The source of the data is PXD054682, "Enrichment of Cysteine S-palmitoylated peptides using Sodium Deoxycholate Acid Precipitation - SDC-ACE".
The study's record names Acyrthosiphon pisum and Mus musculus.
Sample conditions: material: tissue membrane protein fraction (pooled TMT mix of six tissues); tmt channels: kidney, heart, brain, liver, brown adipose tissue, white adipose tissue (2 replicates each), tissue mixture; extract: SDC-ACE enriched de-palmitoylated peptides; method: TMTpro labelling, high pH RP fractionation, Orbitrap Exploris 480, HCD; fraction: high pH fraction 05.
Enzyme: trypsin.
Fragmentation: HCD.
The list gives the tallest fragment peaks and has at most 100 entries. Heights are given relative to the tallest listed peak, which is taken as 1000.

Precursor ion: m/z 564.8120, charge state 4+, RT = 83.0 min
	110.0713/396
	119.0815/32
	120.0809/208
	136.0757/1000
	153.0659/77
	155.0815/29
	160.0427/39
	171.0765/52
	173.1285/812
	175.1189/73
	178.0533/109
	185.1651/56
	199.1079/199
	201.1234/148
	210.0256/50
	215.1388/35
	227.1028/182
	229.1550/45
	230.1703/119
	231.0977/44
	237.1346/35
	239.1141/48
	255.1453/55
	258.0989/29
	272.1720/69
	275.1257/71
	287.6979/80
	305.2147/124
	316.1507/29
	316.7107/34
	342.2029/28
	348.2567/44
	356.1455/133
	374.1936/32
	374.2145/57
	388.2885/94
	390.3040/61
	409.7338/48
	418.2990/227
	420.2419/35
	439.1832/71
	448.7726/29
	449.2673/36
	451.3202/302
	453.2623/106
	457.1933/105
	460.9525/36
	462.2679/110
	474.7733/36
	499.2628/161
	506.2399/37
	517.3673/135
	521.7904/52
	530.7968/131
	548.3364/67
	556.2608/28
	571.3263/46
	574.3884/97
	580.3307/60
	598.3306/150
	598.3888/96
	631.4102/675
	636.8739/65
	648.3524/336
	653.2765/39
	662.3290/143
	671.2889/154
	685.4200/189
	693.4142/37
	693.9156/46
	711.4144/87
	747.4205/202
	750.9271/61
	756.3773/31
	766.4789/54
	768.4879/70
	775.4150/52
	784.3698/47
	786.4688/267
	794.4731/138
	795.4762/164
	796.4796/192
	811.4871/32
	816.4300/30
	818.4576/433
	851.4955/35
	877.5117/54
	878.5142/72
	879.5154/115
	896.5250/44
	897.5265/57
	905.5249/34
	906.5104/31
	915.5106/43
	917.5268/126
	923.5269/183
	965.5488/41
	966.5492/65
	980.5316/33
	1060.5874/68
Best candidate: SLPEETVDLIVHHTSFK(tmtpro) (0.99)
Share of listed intensity explained: 36% | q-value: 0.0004 | Observed mass: 2255.219 Da | Order not shown by the fragments: S1-L2, P3-E4, T6-V7
Annotated peaks:
110.07,imm H
120.08,imm F
173.13,a2+
201.12,b2+
305.21,whole tag
316.15,int TVD
342.20,int DLI
356.15,int PEE
374.19,int VHH
451.32,y1+
453.26,y5-H2O++
457.19,int PEET
462.27,y5++
521.79,y6-H2O++
530.80,y6++
556.26,b5+
571.33,y7-H2O++
580.33,y7++
598.39,y2+
636.87,y8++
671.29,int PEETVD
685.42,y3+
693.41,y9++
693.92,y9++ 13C
750.93,y10++
756.38,b7+
786.47,y4+
905.52,y5-H2O+
915.51,y13++
923.53,y5+
1060.59,y6+